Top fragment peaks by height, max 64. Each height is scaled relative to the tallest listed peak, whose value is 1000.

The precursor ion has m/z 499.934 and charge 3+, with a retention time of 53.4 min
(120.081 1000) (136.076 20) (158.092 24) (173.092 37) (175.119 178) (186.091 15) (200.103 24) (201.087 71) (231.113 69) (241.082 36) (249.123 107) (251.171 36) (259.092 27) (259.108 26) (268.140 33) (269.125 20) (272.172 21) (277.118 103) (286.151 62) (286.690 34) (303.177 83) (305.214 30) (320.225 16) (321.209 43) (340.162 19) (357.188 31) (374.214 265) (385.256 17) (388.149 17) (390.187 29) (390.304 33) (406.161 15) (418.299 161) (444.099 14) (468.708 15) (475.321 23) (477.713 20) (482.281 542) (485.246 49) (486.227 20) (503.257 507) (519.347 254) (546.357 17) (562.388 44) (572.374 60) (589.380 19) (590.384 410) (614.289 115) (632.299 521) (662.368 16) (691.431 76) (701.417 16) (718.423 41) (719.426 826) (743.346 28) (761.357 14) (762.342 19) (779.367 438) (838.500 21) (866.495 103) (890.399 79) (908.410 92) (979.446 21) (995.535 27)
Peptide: (tmtpro)-LTAEFEEAQR, 99%
Calculated mass: 1496.7796 Da
Matched intensity: 85%
Backbone bonds with an ion: 9 of 9
Order not fixed by the main ion series: none
Fragment matches:
120.08 → immonium F
158.09 → y1-NH3
173.09 → internal TA
175.12 → y1
200.10 → internal AQ
201.09 → internal AE
241.08 → internal EE-H2O
249.12 → internal EF-CO
259.09 → internal EE
259.11 → internal EF-H2O
277.12 → internal EF
286.15 → y2-NH3
303.18 → y2
305.21 → whole tag
357.19 → y3-NH3
374.21 → y3
388.15 → internal EFE-H2O
390.19 → y6++
390.30 → a1
406.16 → internal EFE
418.30 → b1
485.25 → y4-H2O
486.23 → y4-NH3
503.26 → y4
519.35 → b2
562.39 → a3
572.37 → b3-H2O
590.38 → b3
614.29 → y5-H2O
632.30 → y5
691.43 → a4
701.42 → b4-H2O
719.43 → b4
761.36 → y6-H2O
762.34 → y6-NH3
779.37 → y6
838.50 → a5
866.50 → b5
890.40 → y7-H2O
908.41 → y7
979.45 → y8
995.54 → b6

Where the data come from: Sample from Mus musculus. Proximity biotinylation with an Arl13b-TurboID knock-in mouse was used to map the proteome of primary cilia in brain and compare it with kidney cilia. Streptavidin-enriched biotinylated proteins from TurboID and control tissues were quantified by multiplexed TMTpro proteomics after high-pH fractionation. Sample details: extract: streptavidin-enriched biotinylated proteins; fraction: fraction 2. The protein sample was treated with trypsin for digestion. Precursors were fragmented using HCD.